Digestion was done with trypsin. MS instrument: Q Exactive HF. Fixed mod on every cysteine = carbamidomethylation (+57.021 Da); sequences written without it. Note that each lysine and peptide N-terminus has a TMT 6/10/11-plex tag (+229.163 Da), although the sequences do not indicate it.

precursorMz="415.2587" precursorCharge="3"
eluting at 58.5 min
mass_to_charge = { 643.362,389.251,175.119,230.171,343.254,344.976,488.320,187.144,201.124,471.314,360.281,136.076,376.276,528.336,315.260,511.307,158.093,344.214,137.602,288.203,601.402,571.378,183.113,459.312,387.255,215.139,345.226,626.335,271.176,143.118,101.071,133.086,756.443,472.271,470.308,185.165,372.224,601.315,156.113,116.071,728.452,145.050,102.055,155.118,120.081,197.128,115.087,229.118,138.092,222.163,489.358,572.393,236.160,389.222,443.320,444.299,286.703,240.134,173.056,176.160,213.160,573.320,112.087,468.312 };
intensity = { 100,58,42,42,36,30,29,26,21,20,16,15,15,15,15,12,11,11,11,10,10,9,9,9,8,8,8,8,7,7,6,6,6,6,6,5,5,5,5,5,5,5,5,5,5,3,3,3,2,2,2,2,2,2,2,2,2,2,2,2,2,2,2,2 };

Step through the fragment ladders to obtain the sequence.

Precursor: m/z 415.2587; charge: 3+; neutral mass: 1242.754 Da.

Reading from the C-terminal end, the y series starts at water plus a proton (19.018):
y1 175.119: +156.101 = R
y2 288.203: +113.084 = L/I
y3 389.251: +101.048 = T
y4 488.320: +99.069 = V
y5 601.402: +113.082 = L/I
Whole peptide (MH+) minus the last y ion: 642.36 = a gap, left open

Series: b; read from: N-terminus; start: a proton (1.007):
b1 343.254: +342.247 = L/I with the terminal +229.16
b2 471.314: +128.060 = Q
b3 528.336: +57.022 = G
b4 643.362: +115.026 = D
b5 756.443: +113.081 = L/I

Match = LQGDLVTIR, mass (calc.) = 1242.750 Da. The ladders do not distinguish L from I.

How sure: near certain, 99%
Explained peaks: 101.071: immonium Q | 112.087: immonium R-NH3 | 158.093: y1-NH3 | 173.056: GD internal | 175.119: y1 | 183.113: VT-H2O internal | 185.165: LV-CO internal | 187.144: TI-CO internal | 197.128: TI-H2O internal | 201.124: VT internal | 213.160: LV internal | 215.139: TI internal | 229.118: DL internal | 230.171: cleaved tag | 271.176: y2-NH3 | 288.203: y2 | 315.260: a1 | 343.254: b1 | 372.224: y3-NH3 | 389.251: y3 | 443.320: a2 | 470.308: y4-H2O | 471.314: b2 | 488.320: y4 | 511.307: b3-NH3 | 528.336: b3 | 601.402: y5 | 626.335: b4-NH3 | 643.362: b4 | 728.452: a5 | 756.443: b5